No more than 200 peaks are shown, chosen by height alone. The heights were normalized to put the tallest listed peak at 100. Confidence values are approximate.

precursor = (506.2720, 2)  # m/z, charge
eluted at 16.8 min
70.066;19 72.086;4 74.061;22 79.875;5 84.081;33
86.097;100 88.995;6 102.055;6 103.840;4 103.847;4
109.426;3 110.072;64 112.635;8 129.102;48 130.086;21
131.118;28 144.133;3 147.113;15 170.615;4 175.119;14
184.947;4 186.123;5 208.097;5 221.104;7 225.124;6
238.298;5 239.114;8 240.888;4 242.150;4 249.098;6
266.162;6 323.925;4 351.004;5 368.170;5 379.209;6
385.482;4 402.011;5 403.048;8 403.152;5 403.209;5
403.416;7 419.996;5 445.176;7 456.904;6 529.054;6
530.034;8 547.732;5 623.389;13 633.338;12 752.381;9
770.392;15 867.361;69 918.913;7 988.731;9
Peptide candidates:
1. IQHTFTHK | probable, 85%
Modifications: none; Calculated mass: 1010.5298 Da; Share of listed intensity explained: 52%; Cleavages seen: 3 of 7; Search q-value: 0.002; Protein match: Ubiquitin carboxyl-terminal hydrolase 7 (A0A3Q0KIU5); Organism: Schistosoma mansoni; Order taken from the database: I1-Q2, T4-H7
Peak annotations: 147.113 = y1; 633.338 = y5; 770.392 = y6; 242.150 = b2; 379.209 = b3; 129.102 = y1-18; 130.086 = y1-17; 266.162 = y2-18; 752.381 = y6-18; 225.124 = b2-17; 74.061 = T immonium; 84.081 = K-17 immonium; 86.097 = L/I immonium; 110.072 = H immonium

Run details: Taxon: Schistosoma mansoni. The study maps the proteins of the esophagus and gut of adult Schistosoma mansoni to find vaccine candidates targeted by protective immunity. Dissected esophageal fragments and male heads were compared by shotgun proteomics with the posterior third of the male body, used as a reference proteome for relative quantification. Proteolysis: trypsin.